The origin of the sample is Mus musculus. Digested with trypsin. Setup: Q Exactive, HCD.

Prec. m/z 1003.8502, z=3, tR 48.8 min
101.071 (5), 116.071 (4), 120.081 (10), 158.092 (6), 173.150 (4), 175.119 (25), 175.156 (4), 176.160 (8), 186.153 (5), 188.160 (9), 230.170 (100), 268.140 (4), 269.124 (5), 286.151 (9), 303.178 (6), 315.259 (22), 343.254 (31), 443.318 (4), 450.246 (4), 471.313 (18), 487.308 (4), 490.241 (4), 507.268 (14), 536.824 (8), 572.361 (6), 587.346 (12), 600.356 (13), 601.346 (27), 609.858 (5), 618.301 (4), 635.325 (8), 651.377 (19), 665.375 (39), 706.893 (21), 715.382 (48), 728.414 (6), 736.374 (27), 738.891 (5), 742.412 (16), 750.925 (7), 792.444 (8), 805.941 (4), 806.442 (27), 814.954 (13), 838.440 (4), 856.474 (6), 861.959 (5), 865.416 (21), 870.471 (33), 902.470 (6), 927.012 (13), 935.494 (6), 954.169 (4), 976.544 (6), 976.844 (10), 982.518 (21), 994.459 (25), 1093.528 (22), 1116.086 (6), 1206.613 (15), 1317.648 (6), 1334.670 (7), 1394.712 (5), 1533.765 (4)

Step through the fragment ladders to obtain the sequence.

The precursor m/z of 1003.8502 at charge 3+ translates to a neutral mass of 3008.529 Da.

y series (read from the C-terminus; start 19.018, water plus a proton):
y1 175.119: +156.101 = R
y2 303.178: +128.059 = Q
y3 450.246: +147.068 = F
y4 507.268: +57.022 = G
y5 635.325: +128.057 = Q
y6 736.374: +101.049 = T
y7 865.416: +129.042 = E
y8 994.459: +129.043 = E
y9 1093.528: +99.069 = V
y10 1206.613: +113.085 = L/I
y11 1334.670: +128.057 = Q
y13 1533.765: +199.095 = a gap, perhaps A + Q
From the last y ion up to MH+: 1475.77 = a gap of unknown composition

We read the b series from the N-terminus, starting from a proton (1.007):
b1 343.254: +342.247 = L/I with the terminal +229.16
b2 471.313: +128.059 = Q
b3 600.356: +129.043 = E
b4 715.382: +115.026 = D

The complement of y 1533.765 lies 761.40 from b 715.382: a gap of unknown composition

Reading, N- to C-terminus: (+229.16)-LQED[gap 761.40][gap 199.095]QLVEETQGFQR (unresolved stretches are given as masses). L = Leu or Ile.

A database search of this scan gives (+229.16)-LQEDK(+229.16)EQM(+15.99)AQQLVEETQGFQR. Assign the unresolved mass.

- K(+229.16)EQM(+15.99): calculated 761.394, observed 761.40
- AQ: calculated 199.096, observed 199.095
The peptide's calculated mass is 3008.528 Da.

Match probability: 99%
Fragment ions: imm(Q) = 101.071; imm(F) = 120.081; y1-NH3 = 158.092; y1 = 175.119; whole tag = 230.170; y2-NH3 = 286.151; y2 = 303.178; a1 = 315.259; b1 = 343.254; a2 = 443.318; y3 = 450.246; b2 = 471.313; internal-K(+229.16)E = 487.308; y4-NH3 = 490.241; y4 = 507.268; b5^2 = 536.824; a3 = 572.361; b3 = 600.356; b6^2 = 601.346; y5-NH3 = 618.301; y5 = 635.325; b7^2 = 665.375; b4 = 715.382; y6 = 736.374; b8^2 = 738.891; b10^2 = 838.440; y7 = 865.416; b11^2 = 902.470; precursor-CH4SO^3 = 982.518; y8 = 994.459; y9 = 1093.528; y10 = 1206.613; y11-NH3 = 1317.648; y11 = 1334.670; y13 = 1533.765